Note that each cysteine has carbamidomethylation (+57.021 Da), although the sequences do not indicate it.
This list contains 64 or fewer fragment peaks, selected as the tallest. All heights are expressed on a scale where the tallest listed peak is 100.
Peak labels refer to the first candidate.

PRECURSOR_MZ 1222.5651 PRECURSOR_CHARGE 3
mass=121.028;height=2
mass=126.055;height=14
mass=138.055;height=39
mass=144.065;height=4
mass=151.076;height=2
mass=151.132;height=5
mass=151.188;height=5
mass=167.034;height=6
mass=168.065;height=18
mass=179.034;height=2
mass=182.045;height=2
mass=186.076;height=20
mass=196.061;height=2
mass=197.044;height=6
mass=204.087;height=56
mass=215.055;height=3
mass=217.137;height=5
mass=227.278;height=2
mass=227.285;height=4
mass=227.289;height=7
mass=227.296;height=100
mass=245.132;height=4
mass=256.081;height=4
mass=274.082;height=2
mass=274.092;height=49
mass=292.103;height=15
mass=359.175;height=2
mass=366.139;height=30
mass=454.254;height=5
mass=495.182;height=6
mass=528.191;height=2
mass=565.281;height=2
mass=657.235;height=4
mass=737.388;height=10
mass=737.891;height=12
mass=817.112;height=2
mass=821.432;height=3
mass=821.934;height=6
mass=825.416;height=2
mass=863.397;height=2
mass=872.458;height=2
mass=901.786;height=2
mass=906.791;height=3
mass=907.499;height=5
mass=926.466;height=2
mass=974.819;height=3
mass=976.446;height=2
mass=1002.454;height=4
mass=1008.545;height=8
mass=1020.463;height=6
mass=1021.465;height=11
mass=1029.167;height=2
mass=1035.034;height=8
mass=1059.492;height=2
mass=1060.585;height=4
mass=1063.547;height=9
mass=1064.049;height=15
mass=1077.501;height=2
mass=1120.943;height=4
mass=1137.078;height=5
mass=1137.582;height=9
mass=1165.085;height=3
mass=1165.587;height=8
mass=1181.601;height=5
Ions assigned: nothing assigned
Best match: no confident match

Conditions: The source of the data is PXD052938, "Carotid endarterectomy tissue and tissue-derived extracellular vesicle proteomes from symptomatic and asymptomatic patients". Organism of origin: Homo sapiens. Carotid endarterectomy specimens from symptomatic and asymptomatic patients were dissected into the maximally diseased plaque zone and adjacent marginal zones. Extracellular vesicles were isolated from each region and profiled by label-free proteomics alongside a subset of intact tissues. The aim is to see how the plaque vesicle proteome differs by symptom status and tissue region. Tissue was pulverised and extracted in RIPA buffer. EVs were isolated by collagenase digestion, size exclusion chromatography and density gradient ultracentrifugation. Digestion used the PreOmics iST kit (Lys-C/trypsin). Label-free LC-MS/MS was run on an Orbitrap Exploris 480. Proteolysis: trypsin. Instrument: Orbitrap Exploris 480; fragmentation: HCD.